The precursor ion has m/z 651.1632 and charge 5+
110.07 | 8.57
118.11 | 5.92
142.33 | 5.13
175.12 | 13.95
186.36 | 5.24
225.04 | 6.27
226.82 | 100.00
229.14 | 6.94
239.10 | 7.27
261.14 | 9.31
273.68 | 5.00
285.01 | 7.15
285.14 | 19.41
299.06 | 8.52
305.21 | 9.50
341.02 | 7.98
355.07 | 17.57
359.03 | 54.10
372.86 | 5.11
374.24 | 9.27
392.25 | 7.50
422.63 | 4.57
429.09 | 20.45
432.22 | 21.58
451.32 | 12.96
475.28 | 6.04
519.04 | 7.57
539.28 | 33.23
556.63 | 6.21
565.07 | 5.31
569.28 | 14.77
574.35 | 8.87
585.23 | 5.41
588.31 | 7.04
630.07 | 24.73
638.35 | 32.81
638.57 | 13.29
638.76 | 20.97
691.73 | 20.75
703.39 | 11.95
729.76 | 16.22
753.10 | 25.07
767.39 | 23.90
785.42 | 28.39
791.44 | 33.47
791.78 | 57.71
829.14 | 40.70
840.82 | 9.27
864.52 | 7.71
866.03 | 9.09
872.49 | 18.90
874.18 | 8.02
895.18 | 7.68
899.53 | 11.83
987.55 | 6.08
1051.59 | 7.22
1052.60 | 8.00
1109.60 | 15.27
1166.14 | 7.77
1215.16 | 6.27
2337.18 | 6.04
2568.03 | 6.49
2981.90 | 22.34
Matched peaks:
y1 175.12
y4 432.22
y5 569.28
y5++ 285.14
y14++ 785.42
y16+++ 691.73
y18+++ 753.10
y19+++ 791.44
y20+++ 829.14
b1 392.25
b2 539.28
b3 638.35
b4 767.39
b19+++ 895.18
b2-CH4SO 475.28
b3-CH4SO 574.35
b4-CH4SO 703.39
H immonium 110.07
intact tag 305.21
y19+++ 13C 791.78
Best candidate: (tmtpro)-SM(ox)VELDALAK(tmtpro)PYRFPLAGVHGAER
Match probability: 90%
Other possibilities: nothing close
Calculated mass: 3250.7782 Da; Bond coverage: 11 of 23; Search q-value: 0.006; Measured neutral mass: 3250.780 Da; Order not shown by the fragments: A7-L8, A9-K10, P11-V19, G21-E23

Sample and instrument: Enzyme: trypsin. Source instrument: Orbitrap Fusion Lumos.